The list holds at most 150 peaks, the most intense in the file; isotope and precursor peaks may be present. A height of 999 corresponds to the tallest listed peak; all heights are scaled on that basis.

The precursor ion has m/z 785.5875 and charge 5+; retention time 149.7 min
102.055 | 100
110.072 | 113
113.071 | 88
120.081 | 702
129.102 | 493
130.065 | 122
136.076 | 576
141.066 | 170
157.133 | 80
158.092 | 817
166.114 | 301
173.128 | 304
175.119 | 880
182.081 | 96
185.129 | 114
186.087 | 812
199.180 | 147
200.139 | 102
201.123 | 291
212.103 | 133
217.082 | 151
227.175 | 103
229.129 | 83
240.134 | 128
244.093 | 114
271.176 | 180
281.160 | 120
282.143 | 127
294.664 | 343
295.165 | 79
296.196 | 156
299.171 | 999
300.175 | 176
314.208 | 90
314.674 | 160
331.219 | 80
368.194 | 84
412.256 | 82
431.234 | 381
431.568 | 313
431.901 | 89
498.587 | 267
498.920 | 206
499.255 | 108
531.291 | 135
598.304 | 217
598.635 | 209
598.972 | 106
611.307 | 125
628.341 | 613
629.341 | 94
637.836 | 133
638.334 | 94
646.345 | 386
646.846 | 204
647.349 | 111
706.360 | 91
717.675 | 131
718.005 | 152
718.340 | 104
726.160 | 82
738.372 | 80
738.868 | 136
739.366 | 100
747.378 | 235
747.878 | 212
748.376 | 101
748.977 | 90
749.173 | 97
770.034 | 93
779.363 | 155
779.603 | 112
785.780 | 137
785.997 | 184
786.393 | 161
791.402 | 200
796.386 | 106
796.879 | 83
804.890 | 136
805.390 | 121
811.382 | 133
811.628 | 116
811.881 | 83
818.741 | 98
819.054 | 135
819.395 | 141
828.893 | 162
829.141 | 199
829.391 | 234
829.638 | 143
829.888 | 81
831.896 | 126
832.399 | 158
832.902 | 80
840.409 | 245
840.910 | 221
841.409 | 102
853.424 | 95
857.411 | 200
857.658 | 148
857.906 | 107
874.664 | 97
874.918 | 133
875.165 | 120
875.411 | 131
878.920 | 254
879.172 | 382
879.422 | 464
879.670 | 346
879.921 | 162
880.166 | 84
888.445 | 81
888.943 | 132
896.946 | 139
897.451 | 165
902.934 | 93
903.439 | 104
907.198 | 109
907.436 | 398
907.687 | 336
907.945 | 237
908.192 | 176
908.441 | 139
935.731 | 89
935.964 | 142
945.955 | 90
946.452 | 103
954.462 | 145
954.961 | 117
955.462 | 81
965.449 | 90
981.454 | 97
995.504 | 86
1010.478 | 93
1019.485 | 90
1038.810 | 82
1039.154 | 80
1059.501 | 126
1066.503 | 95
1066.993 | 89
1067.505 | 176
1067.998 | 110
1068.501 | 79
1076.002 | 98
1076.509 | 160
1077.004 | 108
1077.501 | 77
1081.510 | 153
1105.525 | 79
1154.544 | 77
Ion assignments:
mz,ion
175.119,y1 +R
331.219,y2 +R
166.114,y2++
294.664,y5++ +AGE
646.345,y11++
431.234,y11+++
747.378,y13++ +SD
498.587,y13+++
804.890,y14++ +D
840.409,y15++ +A
896.946,y16++ +L
598.304,y16+++
954.462,y17++ +D
717.675,y19+++ +NE
186.087,b2 +NA
299.171,b3 +L
412.256,b4 +L
637.836,y11-NH3++
738.372,y13-H2O++
738.868,y13-NH3++
831.896,y15-NH3++
945.955,y17-NH3++
1010.478,y18-NH3++
281.160,b3-H2O
282.143,b3-NH3
935.964,b18-NH3++
158.092,a2
271.176,a3
157.133,internal-AL-CO
173.128,internal-LS-CO
185.129,internal-AL
199.180,internal-LL-CO
200.139,internal-AK
201.123,internal-LS
217.082,internal-SE
227.175,internal-LL
244.093,internal-NE
296.196,internal-LLS-H2O
314.208,internal-LLS
102.055,immonium E
120.081,immonium F
136.076,immonium Y
295.165,y5++ isotope
300.175,b3 isotope
431.568,y11+++ isotope
431.901,y11+++ 2nd isotope
498.920,y13+++ isotope
499.255,y13+++ 2nd isotope
598.635,y16+++ isotope
598.972,y16+++ 2nd isotope
638.334,y11-NH3++ isotope
646.846,y11++ isotope
647.349,y11++ 2nd isotope
718.005,y19+++ isotope
718.340,y19+++ 2nd isotope
739.366,y13-NH3++ isotope
747.878,y13++ isotope
748.376,y13++ 2nd isotope
805.390,y14++ isotope
832.399,y15-NH3++ isotope
832.902,y15-NH3++ 2nd isotope
840.910,y15++ isotope
841.409,y15++ 2nd isotope
897.451,y16++ isotope
946.452,y17-NH3++ isotope
954.961,y17++ isotope
955.462,y17++ 2nd isotope
Sequence: NALLSLAKGDRSEDFGVNEDLADSDARALYEAGERR - 0.90
Mods: none; Elemental formula: C164H263N51O61; Calculated mass: 3922.9045 Da; Error: -0.9 ppm; Cleavages seen: 13 of 35; Protein match: Annexin A1 (ANXA1, P04083); Position in protein: 178-213; Measured neutral mass: 3922.901 Da

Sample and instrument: Sample organism: Homo sapiens. Recorded for this sample: material: peripheral blood mononuclear cells; treatment: untreated control; extract: cytoplasmic proteins; method: LC-MS/MS, Q Exactive. Peptides were produced with trypsin as the protease. The method of fragmentation was HCD.